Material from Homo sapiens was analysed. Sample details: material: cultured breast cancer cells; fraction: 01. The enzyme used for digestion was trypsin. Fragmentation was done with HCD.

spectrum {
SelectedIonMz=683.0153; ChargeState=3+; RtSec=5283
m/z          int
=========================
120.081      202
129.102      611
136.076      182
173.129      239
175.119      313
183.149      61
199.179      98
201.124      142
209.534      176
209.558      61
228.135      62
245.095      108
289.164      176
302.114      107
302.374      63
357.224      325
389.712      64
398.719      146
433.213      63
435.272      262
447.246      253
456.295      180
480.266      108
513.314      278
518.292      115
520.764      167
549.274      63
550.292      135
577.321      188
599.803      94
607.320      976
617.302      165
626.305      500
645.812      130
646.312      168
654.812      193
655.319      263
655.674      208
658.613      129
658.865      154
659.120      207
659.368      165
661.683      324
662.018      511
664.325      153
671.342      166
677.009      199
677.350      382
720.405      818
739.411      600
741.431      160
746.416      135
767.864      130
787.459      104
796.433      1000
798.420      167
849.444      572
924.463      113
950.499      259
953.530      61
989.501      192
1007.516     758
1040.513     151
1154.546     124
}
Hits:
- SLRVGPEGPM[Oxidation]GTELGDFLR [secure, 99%]
Monoisotopic mass: 2046.0204 Da; Explained intensity: 76%; Cleavages seen: 15 of 18; Protein: Non-receptor tyrosine-protein kinase TNK1 (TNK1, Q13470); Residues: 149-167
Annotated peaks: y1 (175.119) | y3 (435.272) | y4 (550.292) | y5 (607.320) | y6 (720.405) | y7 (849.444) | y8 (950.499) | y9 (1007.516) | y10 (1154.546) | y11(2+) (626.305) | y12(2+) (654.812) | y14(2+) (767.864) | b2 (201.124) | b3 (357.224) | b4 (456.295) | b5 (513.314) | b7 (739.411) | b8 (796.433) | b8(2+) (398.719) | b9(2+) (447.246) | b10 (1040.513) | b10(2+) (520.764) | b11(2+) (549.274) | b12(2+) (599.803) | b13(2+) (664.325) | y9-H2O (989.501) | y11-H2O(2+) (617.302) | y12-H2O(2+) (645.812) | b8-H2O(2+) (389.712) | b13-H2O(2+) (655.319) | a2 (173.129) | precursor-CH4SO(3+) (661.683) | precursor-H2O(3+) (677.009) | internal PM[Oxidation] (245.095) | internal GPM[Oxidation] (302.114) | immonium F (120.081) | y12-H2O(2+)+i (646.312) | precursor-CH4SO(3+)+i (662.018) | precursor-H2O(3+)+i (677.350)